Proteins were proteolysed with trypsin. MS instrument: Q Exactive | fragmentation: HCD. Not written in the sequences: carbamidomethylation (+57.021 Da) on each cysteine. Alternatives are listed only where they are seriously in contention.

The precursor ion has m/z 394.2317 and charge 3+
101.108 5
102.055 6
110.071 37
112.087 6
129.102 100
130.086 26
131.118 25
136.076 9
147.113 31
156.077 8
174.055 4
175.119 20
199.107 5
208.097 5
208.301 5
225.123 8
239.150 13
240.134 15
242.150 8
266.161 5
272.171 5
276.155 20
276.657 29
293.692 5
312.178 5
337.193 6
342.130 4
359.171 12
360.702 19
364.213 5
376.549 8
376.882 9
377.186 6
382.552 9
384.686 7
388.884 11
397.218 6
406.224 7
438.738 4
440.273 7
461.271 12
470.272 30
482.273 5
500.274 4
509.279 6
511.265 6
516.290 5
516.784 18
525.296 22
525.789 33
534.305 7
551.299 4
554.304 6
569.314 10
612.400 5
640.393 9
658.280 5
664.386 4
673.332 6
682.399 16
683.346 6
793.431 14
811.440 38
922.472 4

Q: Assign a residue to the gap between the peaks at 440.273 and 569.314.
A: A difference of 129.041 is observed; it matches glutamate (E), residue mass 129.043.

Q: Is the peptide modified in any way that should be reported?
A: No.

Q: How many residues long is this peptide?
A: The peptide has 9 residues.

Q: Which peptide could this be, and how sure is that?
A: LQKEIERHK
Reliability: 0.99

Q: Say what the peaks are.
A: y1 at 147.113 | y3 at 440.273 | y4 at 569.314 | y5 at 682.399 | y6 at 811.440 | y6++ at 406.224 | y7++ at 470.272 | y8++ at 534.305 | b2 at 242.150 | y1-H2O at 129.102 | y1-NH3 at 130.086 | y2-H2O at 266.161 | y4-H2O at 551.299 | y4-H2O++ at 276.155 | y5-H2O at 664.386 | y6-H2O at 793.431 | y6-H2O++ at 397.218 | y7-H2O++ at 461.271 | y8-H2O++ at 525.296 | y8-NH3++ at 525.789 | b2-NH3 at 225.123 | b8-NH3++ at 509.279 | internal-KEIE at 500.274 | K immonium at 101.108 | E immonium at 102.055 | H immonium at 110.071 | R-NH3 immonium at 112.087

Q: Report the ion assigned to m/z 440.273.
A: m/z: 440.273 | Ion: y3 | Description: the last 3 residues (RHK), charge 1+

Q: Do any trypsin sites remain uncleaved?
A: The enzyme failed to cut after K3 and R7, giving a count of 2.

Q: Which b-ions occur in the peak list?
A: b2.

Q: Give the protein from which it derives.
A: ATPase inhibitor, mitochondrial (ATP5IF1, Q9UII2), residues 88 to 96.